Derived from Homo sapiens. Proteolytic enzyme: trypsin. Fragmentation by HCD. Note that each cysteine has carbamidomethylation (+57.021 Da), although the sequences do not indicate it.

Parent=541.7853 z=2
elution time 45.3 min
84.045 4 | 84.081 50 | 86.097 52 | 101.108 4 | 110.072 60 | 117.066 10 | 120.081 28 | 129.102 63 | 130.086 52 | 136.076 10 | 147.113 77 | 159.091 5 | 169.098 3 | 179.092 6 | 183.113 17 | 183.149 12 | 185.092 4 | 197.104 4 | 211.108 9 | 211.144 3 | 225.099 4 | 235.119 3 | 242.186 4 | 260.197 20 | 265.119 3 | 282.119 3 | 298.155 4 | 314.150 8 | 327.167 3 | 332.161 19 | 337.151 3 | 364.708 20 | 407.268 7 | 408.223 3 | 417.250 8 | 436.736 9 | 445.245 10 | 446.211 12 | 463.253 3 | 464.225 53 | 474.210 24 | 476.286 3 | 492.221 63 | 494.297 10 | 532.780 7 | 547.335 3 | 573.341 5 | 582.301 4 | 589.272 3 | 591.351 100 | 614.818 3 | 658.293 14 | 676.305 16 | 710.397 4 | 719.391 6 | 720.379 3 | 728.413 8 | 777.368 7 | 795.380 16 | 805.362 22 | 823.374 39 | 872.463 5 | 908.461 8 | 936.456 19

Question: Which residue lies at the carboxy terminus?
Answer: The residue is lysine (K).

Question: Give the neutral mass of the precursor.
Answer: Result 1081.556 Da; calc: (m/z − 1.00728) × 2.

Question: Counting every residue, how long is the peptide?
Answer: It has 10 residues.

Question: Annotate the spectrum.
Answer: 591.351 y5, 147.113 y1, 492.221 b5, 129.102 y1-H2O, 110.072 immonium H, 464.225 a5, 86.097 immonium L/I, 130.086 y1-NH3, 84.081 immonium K-NH3, 823.374 b8, 120.081 immonium F, 474.210 b5-H2O, 805.362 b8-H2O, 364.708 y6²⁺, 260.197 y2, 332.161 int. PSF, 936.456 b9, 183.113 a2, 795.380 a8, 676.305 b7, 658.293 b7-H2O, 445.245 int. PSFL, 494.297 y4, 211.108 b2, 436.736 y8²⁺, 728.413 y6, 908.461 a9, 314.150 int. PSF-H2O, 407.268 y3, 532.780 precursor-H2O²⁺, 872.463 y8, 573.341 y5-H2O, 84.045 a1, 242.186 y2-H2O, 710.397 y6-H2O, 197.104 int. SH-CO, 101.108 immonium K, 225.099 int. SH, 185.092 int. PS, 235.119 int. HP, 408.223 y7²⁺, 337.151 b4-H2O, 282.119 int. GSH, 589.272 b6, 476.286 y4-H2O

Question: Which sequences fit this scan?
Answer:
1. (pyro)-QVGSHPSFLK (firm, 99%)

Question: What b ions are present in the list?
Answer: b2, b5, b6, b7, b8 and b9.

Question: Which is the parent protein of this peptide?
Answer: Zinc finger MYM-type protein 2 (ZMYM2, Q9UBW7), residues 504 to 513.

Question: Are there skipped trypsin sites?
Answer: Zero.

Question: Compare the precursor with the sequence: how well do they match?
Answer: +0.4 ppm, based on a calculated m/z of 541.7851.